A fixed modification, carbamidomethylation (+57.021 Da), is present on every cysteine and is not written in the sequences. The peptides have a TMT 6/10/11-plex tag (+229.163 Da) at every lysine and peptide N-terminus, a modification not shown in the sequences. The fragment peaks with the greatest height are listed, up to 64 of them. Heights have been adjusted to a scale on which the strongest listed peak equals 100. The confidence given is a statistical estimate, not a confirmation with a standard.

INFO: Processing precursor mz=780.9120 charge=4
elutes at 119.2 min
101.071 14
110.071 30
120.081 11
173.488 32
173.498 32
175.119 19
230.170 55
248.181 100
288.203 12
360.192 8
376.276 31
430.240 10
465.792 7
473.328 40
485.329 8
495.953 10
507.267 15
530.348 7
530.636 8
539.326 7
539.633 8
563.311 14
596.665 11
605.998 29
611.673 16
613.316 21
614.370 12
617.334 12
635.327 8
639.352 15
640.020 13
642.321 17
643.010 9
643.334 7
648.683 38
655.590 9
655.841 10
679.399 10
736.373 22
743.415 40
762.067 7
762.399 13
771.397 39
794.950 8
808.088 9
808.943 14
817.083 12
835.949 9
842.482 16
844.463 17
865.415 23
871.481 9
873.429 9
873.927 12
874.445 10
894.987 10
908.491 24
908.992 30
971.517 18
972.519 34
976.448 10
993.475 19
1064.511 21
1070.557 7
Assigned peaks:
cleaved tag 230.17
b12^3 648.68
b12^2 972.52
b11^2 isotope 908.99
b11^3 606.00
b11^2 908.49
y7 865.42
y6 736.37
y9 1064.51
y1 175.12
y8 993.48
b10^2 844.46
y4 507.27
b9^2 808.94
imm Q 101.07
b10^3 563.31
y15-H2O^2 isotope 873.93
imm F 120.08
y8-NH3 976.45
b8^3 495.95
b7^2 679.40
y15-H2O^2 873.43
b5 871.48
b10-NH3^2 835.95
y5 635.33
b9^3 539.63
Leading candidate: RLQEDKEQMAQQLAQETQGFQR
ID confidence: 99%
Precursor error: +0.0 ppm | Cleavages seen: 14 of 21 | Measured neutral mass: 3119.619 Da | Order not shown by the fragments: R1-D5, K6-E7, G19-Q21

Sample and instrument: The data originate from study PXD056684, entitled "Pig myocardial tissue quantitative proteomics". The sample is from Sus scrofa domesticus. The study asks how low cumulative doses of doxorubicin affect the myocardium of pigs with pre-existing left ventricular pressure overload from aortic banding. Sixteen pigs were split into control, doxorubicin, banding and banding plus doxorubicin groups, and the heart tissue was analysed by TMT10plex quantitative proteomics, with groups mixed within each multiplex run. Sample conditions: strain: Large White; material: myocardial tissue. Enzyme used for proteolysis: trypsin. MS2 spectra: HCD, acquired on Orbitrap Fusion.